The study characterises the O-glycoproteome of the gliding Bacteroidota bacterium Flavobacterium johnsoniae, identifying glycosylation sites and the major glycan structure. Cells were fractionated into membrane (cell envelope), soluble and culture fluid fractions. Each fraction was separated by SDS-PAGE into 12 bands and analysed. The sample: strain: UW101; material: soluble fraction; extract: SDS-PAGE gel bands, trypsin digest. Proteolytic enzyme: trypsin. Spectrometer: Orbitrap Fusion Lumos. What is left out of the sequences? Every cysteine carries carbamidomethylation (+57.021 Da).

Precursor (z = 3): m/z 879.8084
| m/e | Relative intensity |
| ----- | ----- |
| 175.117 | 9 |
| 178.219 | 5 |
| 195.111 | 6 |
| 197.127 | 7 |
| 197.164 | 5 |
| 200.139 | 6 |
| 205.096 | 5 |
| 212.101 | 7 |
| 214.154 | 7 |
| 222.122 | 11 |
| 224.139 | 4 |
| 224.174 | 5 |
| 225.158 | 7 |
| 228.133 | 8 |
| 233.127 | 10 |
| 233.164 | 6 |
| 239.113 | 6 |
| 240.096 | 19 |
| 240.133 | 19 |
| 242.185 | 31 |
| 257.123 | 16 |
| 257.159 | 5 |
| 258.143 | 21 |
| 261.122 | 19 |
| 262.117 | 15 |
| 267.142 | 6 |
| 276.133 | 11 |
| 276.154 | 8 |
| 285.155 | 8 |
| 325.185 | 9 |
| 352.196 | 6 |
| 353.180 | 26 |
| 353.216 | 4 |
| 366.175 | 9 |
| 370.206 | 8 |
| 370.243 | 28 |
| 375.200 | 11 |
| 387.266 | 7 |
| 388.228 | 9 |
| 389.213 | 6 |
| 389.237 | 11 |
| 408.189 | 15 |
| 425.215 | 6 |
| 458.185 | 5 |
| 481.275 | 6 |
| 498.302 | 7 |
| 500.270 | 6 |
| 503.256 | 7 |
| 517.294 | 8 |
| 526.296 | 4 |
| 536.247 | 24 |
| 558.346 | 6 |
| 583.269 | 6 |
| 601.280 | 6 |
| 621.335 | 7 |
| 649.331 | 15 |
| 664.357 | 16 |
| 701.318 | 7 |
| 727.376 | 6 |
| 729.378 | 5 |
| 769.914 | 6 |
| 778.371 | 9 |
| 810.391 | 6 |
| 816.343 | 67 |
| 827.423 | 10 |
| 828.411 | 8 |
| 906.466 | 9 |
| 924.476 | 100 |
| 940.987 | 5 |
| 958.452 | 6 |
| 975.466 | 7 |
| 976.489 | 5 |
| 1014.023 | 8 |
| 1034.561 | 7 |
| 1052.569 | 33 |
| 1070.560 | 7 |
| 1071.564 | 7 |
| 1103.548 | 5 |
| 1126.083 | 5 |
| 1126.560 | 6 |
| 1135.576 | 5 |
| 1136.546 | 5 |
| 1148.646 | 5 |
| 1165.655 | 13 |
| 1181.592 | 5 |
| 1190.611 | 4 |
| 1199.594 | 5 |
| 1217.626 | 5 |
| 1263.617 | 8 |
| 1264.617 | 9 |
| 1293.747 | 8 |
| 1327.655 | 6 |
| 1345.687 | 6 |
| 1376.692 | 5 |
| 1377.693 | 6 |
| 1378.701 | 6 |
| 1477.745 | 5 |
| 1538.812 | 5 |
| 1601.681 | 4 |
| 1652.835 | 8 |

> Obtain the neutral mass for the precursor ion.
Take the m/z, subtract 1.00728, multiply what remains by 3, and you get 2636.403 Da.

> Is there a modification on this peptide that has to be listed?
Nope.

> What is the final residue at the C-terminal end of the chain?
K = lysine.

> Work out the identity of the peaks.
y2 +EK 276.154, y3 +L 389.237, y4 +Q 517.294, y5 +F 664.357, y6 +Y 827.423, y7 +P 924.476, y8 +K 1052.569, y9 +L 1165.655, y10 +K 1293.747, y13 +DDE 1652.835, y16++ +FNL 1014.023, y17++ +L 1070.560, b2 +LK 242.185, b3 +Q 370.243, b4 +Q 498.302, y2-H2O 258.143, y4-NH3 500.270, y6-NH3 810.391, y7-H2O 906.466, y8-H2O 1034.561, y18-NH3++ 1126.083, b2-H2O 224.174, b2-NH3 225.158, b3-NH3 353.216, b4-NH3 481.275, b11-NH3 1327.655, QQL internal 370.206, LFN internal 375.200, QLF internal 389.213, PYF internal 408.189, NLDD internal 458.185, QLFN internal 503.256, PYFQ internal 536.247, PYFQL internal 649.331, PYFQLE internal 778.371

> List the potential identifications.
1) LKQQLFNLDDEKLKPYFQLEK [99%]